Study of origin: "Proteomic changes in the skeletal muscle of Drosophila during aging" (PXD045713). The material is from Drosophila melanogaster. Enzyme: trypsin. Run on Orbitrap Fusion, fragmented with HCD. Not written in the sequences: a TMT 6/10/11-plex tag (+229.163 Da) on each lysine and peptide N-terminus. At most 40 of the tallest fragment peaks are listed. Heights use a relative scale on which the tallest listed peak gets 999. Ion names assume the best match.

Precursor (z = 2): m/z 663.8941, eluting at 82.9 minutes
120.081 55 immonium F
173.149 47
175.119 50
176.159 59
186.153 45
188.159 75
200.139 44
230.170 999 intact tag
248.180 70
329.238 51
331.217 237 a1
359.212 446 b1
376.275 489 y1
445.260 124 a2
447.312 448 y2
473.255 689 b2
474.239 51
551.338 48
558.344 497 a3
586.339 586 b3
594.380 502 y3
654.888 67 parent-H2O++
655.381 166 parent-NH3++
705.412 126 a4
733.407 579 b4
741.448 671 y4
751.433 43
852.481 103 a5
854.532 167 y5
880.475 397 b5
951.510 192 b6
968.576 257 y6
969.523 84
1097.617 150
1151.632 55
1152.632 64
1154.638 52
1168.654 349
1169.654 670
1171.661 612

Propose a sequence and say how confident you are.
#1 ENIFFAK	99%

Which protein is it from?
Ubiquitin carboxyl-terminal hydrolase (Uch-L5, Q9XZ61), residues 73 to 79.

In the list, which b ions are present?
b1, b2, b3, b4, b5 and b6.

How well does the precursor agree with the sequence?
The calculated m/z comes out at 663.8947, for an error of -1.0 ppm.

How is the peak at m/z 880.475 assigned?
At m/z 880.475 the ion is b5, which denotes the first 5 residues (ENIFF), charge 1+.